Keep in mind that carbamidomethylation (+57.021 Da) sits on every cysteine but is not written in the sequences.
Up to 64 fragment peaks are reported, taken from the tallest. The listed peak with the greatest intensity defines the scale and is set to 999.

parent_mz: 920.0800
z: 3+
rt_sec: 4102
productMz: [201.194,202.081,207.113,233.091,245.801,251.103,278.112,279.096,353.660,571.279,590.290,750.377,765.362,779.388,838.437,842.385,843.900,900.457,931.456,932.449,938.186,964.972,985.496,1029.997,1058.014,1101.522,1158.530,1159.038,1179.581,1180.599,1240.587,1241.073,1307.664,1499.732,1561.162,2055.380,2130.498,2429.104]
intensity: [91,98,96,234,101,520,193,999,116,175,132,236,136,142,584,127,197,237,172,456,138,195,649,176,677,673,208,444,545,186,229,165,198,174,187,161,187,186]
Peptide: YDYN[+0.9840]SGEELESYKGHFGPIHCVR (0.90); YDYNSGEELESYKGHFGPIHCVR with an M+1 precursor (0.10)
The 1 Da shift has two readings: isotope or deamidation.
Modifications: deamidation on N4 | Calculated mass: 2757.2129 Da | Precursor mass error: +1.9 ppm | Matched intensity: 63% | Bonds covered: 13 of 22 | From protein: Serine-threonine kinase receptor-associated protein (STRAP, Q9Y3F4) | Position in protein: 250-272
Annotated peaks, taking the likeliest candidate: 251.103 a2; 279.096 b2; 571.279 y4; 590.290 y10²⁺; 779.388 y13²⁺; 838.437 y7; 843.900 y14²⁺; 900.457 y15²⁺; 964.972 y16²⁺; 985.496 y8; 1058.014 y18²⁺; 1101.522 y19²⁺; 1159.038 y20²⁺; 1179.581 y10; 1240.587 y21²⁺; 1307.664 y11

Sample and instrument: Material from Homo sapiens was analysed. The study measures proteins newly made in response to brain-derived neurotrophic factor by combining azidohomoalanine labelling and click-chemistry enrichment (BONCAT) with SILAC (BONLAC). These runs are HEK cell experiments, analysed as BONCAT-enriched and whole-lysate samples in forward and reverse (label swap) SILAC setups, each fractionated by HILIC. Experimental condition: material: cultured cells; fraction: HILIC fraction 13. Enzymatic digestion was performed using trypsin. Fragmentation | HCD.